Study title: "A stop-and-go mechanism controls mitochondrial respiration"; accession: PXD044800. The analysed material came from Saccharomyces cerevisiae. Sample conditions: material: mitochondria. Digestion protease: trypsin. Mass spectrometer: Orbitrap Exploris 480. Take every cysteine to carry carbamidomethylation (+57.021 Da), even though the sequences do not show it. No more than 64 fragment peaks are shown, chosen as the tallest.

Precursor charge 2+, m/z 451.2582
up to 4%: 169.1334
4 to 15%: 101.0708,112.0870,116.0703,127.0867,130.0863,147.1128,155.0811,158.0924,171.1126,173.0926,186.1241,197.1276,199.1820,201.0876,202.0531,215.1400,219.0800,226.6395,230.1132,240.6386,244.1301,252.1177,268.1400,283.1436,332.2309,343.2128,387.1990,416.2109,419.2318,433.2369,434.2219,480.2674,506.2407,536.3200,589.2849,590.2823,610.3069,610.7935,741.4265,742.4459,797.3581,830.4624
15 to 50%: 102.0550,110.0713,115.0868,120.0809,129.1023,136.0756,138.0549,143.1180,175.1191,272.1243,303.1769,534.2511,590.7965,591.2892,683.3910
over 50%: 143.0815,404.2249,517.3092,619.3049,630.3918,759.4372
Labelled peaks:
y1 175.1191
y2 303.1769
y3 404.2249
y4 517.3092
y5 630.3918
y6 759.4372
b2 143.0815
b3 272.1243
y1-NH3 158.0924
y3-NH3 387.1990
y6-H2O 741.4265
a2 115.0868
a3 244.1301
internal AE-CO 173.0926
internal IT-H2O 197.1276
internal AE 201.0876
internal IT 215.1400
internal TQ 230.1132
Q immonium 101.0708
E immonium 102.0550
R-NH3 immonium 112.0870
Likeliest peptide: AAELITQR (0.99)
Mods: none; Chemical formula: C38H68N12O13; Precursor mass error: -1.1 ppm; Bond coverage: 6 of 7; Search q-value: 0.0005; Organism: Saccharomyces cerevisiae; Specificity: one end was not made by the enzyme; Residues whose order the peaks leave open: none